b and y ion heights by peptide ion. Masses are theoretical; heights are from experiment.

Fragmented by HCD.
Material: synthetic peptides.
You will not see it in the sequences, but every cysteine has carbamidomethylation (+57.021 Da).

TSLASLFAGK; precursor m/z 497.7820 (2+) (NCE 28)
(147.113 | 2.0) [y1+]
(189.087 | 45.0) [b2+]
(204.134 | 7.0) [y2+]
(275.171 | 11.0) [y3+]
(302.171 | 12.0) [b3+]
(373.208 | 6.0) [b4+]
(403.742 | 8.0) [y8++]
(422.240 | 14.0) [y4+]
(447.258 | 2.0) [y9++]
(535.324 | 10.0) [y5+]
(622.356 | 61.0) [y6+]
(693.393 | 100.0) [y7+]
(806.477 | 76.0) [y8+]
(893.509 | 16.0) [y9+]

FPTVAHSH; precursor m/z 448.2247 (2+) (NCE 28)
(156.077 | 20.0) [y1+]
(243.109 | 8.0) [y2+]
(245.128 | 13.0) [b2+]
(326.164 | 7.0) [y6++]
(346.176 | 4.0) [b3+]
(374.690 | 100.0) [y7++]
(380.168 | 4.0) [y3+]
(445.245 | 2.0) [b4+]
(451.205 | 26.0) [y4+]
(550.273 | 12.0) [y5+]
(651.321 | 39.0) [y6+]
(653.341 | 3.0) [b6+]
(740.373 | 3.0) [b7+]
(748.374 | 10.0) [y7+]

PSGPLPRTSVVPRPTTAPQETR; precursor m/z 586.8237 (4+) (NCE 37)
(175.119 | 7.0) [y1+]
(185.092 | 7.0) [b2+]
(242.114 | 5.0) [b3+]
(276.167 | 25.0) [y2+]
(315.664 | 1.0) [y5++]
(500.757 | 1.0) [y9++]
(627.333 | 4.0) [y11++]
(630.321 | 6.0) [y5+]
(631.682 | 5.0) [y17+++]
(669.376 | 2.0) [y18+++]
(676.868 | 2.0) [y12++]
(701.358 | 3.0) [y6+]
(701.727 | 10.0) [y19+++]
(720.734 | 40.0) [y20+++]
(726.402 | 1.0) [y13++]
(749.745 | 100.0) [y21+++]
(769.918 | 2.0) [y14++]
(802.405 | 2.0) [y7+]
(820.442 | 4.0) [y15++]
(857.984 | 2.0) [b17++]
(903.453 | 1.0) [y8+]
(1000.506 | 13.0) [y9+]

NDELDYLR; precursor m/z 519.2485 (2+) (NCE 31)
(175.119 | 26.0) [y1+]
(230.077 | 52.0) [b2+]
(288.203 | 17.0) [y2+]
(359.120 | 33.0) [b3+]
(451.266 | 60.0) [y3+]
(566.293 | 99.0) [y4+]
(679.377 | 100.0) [y5+]
(808.420 | 75.0) [y6+]
(923.447 | 30.0) [y7+]

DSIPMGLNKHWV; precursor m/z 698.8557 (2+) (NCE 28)
(203.066 | 6.0) [b2+]
(304.166 | 8.0) [y2+]
(316.150 | 3.0) [b3+]
(413.203 | 2.0) [b4+]
(427.238 | 1.0) [y7++]
(441.224 | 5.0) [y3+]
(492.758 | 3.0) [y8++]
(541.284 | 100.0) [y9++]
(547.277 | 3.0) [b10++]
(569.319 | 2.0) [y4+]
(597.826 | 6.0) [y10++]
(640.316 | 7.0) [b11++]
(641.342 | 10.0) [y11++]
(683.362 | 3.0) [y5+]
(796.446 | 1.0) [y6+]
(853.468 | 8.0) [y7+]
(984.508 | 4.0) [y8+]
(1081.561 | 35.0) [y9+]
(1093.546 | 2.0) [b10+]

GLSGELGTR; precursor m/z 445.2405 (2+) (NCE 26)
(171.113 | 20.0) [b2+]
(175.119 | 2.0) [y1+]
(258.145 | 5.0) [b3+]
(276.167 | 1.0) [y2+]
(333.188 | 19.0) [y3+]
(360.188 | 4.0) [y7++]
(444.209 | 2.0) [b5+]
(446.272 | 22.0) [y4+]
(557.293 | 1.0) [b6+]
(575.315 | 9.0) [y5+]
(632.336 | 26.0) [y6+]
(719.368 | 100.0) [y7+]

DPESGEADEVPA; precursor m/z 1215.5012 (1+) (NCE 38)
(187.108 | 33.0) [y2+]
(213.087 | 76.0) [b2+]
(286.176 | 4.0) [y3+]
(342.130 | 100.0) [b3+]
(429.162 | 44.0) [b4+]
(486.183 | 34.0) [b5+]
(615.226 | 57.0) [b6+]
(686.263 | 49.0) [b7+]
(801.290 | 26.0) [b8+]
(930.332 | 13.0) [b9+]

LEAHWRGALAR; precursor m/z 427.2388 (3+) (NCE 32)
(175.119 | 15.0) [y1+]
(243.134 | 11.0) [b2+]
(246.156 | 2.0) [y2+]
(322.204 | 4.0) [y6++]
(359.240 | 1.0) [y3+]
(415.243 | 30.0) [y7++]
(430.277 | 1.0) [y4+]
(461.238 | 1.0) [b8++]
(483.773 | 25.0) [y8++]
(487.299 | 9.0) [y5+]
(519.291 | 100.0) [y9++]
(583.812 | 91.0) [y10++]

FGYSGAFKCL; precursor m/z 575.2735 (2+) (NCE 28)
(132.102 | 11.0) [y1+]
(205.097 | 42.0) [b2+]
(292.133 | 42.0) [y2+]
(348.181 | 1.0) [y6++]
(368.160 | 27.0) [b3+]
(391.697 | 2.0) [y7++]
(420.228 | 33.0) [y3+]
(455.193 | 13.0) [b4+]
(473.229 | 20.0) [y8++]
(501.739 | 1.0) [y9++]
(509.726 | 7.0) [b9++]
(512.214 | 3.0) [b5+]
(567.296 | 39.0) [y4+]
(583.251 | 10.0) [b6+]
(638.333 | 16.0) [y5+]
(695.354 | 65.0) [y6+]
(730.320 | 6.0) [b7+]
(782.387 | 100.0) [y7+]
(858.414 | 7.0) [b8+]
(945.450 | 27.0) [y8+]
(1002.471 | 44.0) [y9+]
(1018.445 | 8.0) [b9+]

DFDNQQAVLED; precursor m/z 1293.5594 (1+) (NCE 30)
(263.103 | 31.0) [b2+]
(378.130 | 23.0) [b3+]
(492.173 | 44.0) [b4+]
(620.231 | 100.0) [b5+]
(748.290 | 42.0) [b6+]
(819.327 | 76.0) [b7+]
(918.395 | 22.0) [b8+]

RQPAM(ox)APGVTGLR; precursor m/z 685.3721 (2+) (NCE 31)
(175.119 | 100.0) [y1+]
(285.167 | 58.1) [b2+]
(288.203 | 4.1) [y2+]
(345.224 | 14.3) [y3+]
(446.272 | 5.1) [y4+]
(453.257 | 8.2) [b4+]
(462.740 | 6.1) [b9++]
(513.263 | 6.1) [b10++]
(541.774 | 6.1) [b11++]
(543.292 | 13.3) [y11++]
(598.316 | 15.3) [b12++]
(600.292 | 8.2) [b5+]
(607.322 | 26.5) [y12++]
(671.329 | 35.7) [b6+]
(699.415 | 42.9) [y7+]
(770.452 | 27.6) [y8+]
(825.404 | 12.2) [b8+]
(917.487 | 5.1) [y9+]
(924.472 | 26.5) [b9+]
(988.524 | 5.1) [y10+]
(1025.520 | 16.3) [b10+]
(1082.541 | 16.3) [b11+]
(1085.577 | 39.8) [y11+]
(1195.625 | 28.6) [b12+]
(1213.636 | 35.7) [y12+]

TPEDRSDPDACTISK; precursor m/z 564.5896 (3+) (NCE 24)
(147.113 | 4.3) [y1+]
(199.108 | 15.2) [b2+]
(234.145 | 8.7) [y2+]
(328.150 | 2.2) [b3+]
(401.172 | 100.0) [b7++]
(446.216 | 39.1) [y8++]
(448.277 | 4.3) [y4+]
(507.212 | 15.2) [b9++]
(542.731 | 4.3) [b10++]
(608.307 | 8.7) [y5+]
(625.296 | 2.2) [y11++]
(679.344 | 15.2) [y6+]
(682.809 | 15.2) [y12++]
(747.330 | 76.1) [y13++]
(794.371 | 6.5) [y7+]
(795.857 | 56.5) [y14++]
(801.337 | 15.2) [b7+]
(891.424 | 52.2) [y8+]